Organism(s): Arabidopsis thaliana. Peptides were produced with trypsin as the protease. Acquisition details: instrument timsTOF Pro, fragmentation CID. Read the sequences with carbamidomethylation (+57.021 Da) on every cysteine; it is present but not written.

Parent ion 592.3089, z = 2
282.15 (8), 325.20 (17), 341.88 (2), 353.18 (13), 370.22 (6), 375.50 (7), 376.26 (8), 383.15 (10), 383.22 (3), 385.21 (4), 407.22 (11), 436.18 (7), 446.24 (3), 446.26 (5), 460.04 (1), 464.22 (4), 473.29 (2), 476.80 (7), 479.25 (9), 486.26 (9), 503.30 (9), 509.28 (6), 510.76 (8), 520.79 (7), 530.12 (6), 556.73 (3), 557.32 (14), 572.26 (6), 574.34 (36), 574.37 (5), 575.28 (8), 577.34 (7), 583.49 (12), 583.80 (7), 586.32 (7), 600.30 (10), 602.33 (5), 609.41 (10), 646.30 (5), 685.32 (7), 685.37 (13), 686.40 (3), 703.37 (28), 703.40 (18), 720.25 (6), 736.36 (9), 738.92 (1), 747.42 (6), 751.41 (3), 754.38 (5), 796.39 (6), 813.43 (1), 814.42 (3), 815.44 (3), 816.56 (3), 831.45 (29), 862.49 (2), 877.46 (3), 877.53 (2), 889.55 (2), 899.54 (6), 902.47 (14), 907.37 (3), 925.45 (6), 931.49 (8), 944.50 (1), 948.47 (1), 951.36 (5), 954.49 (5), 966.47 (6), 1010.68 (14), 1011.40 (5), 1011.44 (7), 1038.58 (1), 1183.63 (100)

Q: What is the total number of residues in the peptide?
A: Residue count: 11.

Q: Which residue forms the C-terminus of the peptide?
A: That is lysine (K).

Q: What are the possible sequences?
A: (pyro)-QVAAQEAERAK - 99%

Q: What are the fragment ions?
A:
b3 282.15
b4 353.18
y7-H2O(2+) 407.22
b5-NH3 464.22
y4-NH3 486.26
y4 503.30
y5 574.34
precursor-NH3(2+) 583.80
y6-H2O 685.37
y6 703.37
y7-H2O 813.43
y7-NH3 814.42
y7 831.45
y8 902.47
b9-H2O 948.47
b9 966.47

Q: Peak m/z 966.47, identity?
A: The peak at m/z 966.47 is b9: the first 9 residues (QVAAQEAER), charge 1+.

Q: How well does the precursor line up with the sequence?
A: theoretical_mz=592.3069; error=+3.3 ppm.

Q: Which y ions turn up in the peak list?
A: y4, y5, y6, y7 and y8.

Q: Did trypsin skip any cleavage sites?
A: 1; cleavage was missed after R9.